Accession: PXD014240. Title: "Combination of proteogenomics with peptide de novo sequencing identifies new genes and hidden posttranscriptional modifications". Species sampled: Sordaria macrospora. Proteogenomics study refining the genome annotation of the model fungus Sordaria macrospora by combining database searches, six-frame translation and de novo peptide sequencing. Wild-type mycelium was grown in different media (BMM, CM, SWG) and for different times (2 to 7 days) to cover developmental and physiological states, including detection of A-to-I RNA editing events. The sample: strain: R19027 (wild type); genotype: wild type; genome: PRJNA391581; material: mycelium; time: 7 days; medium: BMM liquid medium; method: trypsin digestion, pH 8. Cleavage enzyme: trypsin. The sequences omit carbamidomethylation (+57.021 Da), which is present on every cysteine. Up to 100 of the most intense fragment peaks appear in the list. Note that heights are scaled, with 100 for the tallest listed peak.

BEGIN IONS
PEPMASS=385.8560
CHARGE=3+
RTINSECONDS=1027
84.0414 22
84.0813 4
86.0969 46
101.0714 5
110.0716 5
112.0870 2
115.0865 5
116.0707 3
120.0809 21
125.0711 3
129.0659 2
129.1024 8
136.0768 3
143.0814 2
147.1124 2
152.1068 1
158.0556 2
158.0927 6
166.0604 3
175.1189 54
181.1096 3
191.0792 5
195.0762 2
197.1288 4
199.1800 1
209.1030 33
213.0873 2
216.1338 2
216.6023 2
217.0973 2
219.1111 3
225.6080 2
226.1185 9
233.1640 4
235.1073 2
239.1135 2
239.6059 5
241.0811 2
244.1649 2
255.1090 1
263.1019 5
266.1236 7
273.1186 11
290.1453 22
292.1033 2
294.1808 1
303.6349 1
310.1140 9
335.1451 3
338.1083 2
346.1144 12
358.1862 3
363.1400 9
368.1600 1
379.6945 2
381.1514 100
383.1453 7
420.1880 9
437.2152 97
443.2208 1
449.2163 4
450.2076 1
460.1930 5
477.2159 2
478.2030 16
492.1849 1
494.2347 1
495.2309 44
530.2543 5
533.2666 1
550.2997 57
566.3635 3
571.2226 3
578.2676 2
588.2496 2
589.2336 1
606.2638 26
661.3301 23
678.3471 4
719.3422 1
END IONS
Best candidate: AHGDPQLFDR - 0.99
Elemental formula: C50H74N16O16
Calculated mass: 1154.5469 Da
Precursor mass error: -0.6 ppm
Bond coverage: 8 of 9
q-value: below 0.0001
Protein: Clp R domain-containing protein (SMACR_08097, A0A8S8ZQW4)
Protein positions: 69-78
Organism: Sordaria macrospora
Measured neutral mass: 1154.546 Da
Residues the ladder does not order: A1-H2
Peaks accounted for: y1+ 175.1189; y2+ 290.1453; y3+ 437.2152; y3++ 219.1111; y4+ 550.2997; y5+ 678.3471; b2+ 209.1030; b3+ 266.1236; b4+ 381.1514; b4++ 191.0792; b5+ 478.2030; b5++ 239.6059; b6+ 606.2638; b6++ 303.6349; b7+ 719.3422; y1-NH3+ 158.0927; y2-NH3+ 273.1186; y3-NH3+ 420.1880; y4-NH3+ 533.2666; y5-NH3+ 661.3301; y6-NH3++ 379.6945; b4-H2O+ 363.1400; b5-H2O+ 460.1930; b6-H2O+ 588.2496; b6-NH3+ 589.2336; a2+ 181.1096; a5+ 450.2076; a6+ 578.2676; int(DP) 213.0873; int(PQ) 226.1185; int(FD-CO) 235.1073; int(FD) 263.1019; int(HGD) 310.1140; immonium L/I 86.0969; immonium Q 101.0714; immonium H 110.0716; immonium R-NH3 112.0870; immonium F 120.0809